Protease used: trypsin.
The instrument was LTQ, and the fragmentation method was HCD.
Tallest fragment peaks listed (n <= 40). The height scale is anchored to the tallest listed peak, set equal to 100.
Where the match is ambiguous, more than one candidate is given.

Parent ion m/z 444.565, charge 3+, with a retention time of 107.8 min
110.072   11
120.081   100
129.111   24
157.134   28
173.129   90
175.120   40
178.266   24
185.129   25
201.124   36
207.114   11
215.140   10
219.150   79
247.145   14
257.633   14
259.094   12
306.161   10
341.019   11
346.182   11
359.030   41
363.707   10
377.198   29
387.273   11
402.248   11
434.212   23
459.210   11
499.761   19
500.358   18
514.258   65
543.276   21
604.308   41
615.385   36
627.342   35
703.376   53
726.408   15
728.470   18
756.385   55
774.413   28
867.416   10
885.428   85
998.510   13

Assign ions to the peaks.
  175.12 y1 +R
  306.16 y2 +M
  377.20 y3 +A
  514.26 y4 +H
  257.63 y4^2
  627.34 y5 +I
  756.39 y6 +E
  885.43 y7 +E
  998.51 y8 +L
  499.76 y8^2
  543.28 y9^2 +S
  247.15 b2 +VF
  867.42 y7-H2O
  434.21 y7-H2O^2
  219.15 a2
  173.13 int SL-CO
  201.12 int SL
  259.09 int EE
  459.21 int SLEE
  110.07 imm(H)
  120.08 imm(F)

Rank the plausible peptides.
VFSLEEIHAMR (0.99)

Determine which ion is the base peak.
For m/z 120.081, the assignment is imm(F): the immonium ion of phenylalanine.

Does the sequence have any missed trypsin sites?
Missed sites: 0.

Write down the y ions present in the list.
y1, y2, y3, y4, y5, y6, y7, y8 and y9.

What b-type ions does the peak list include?
b2.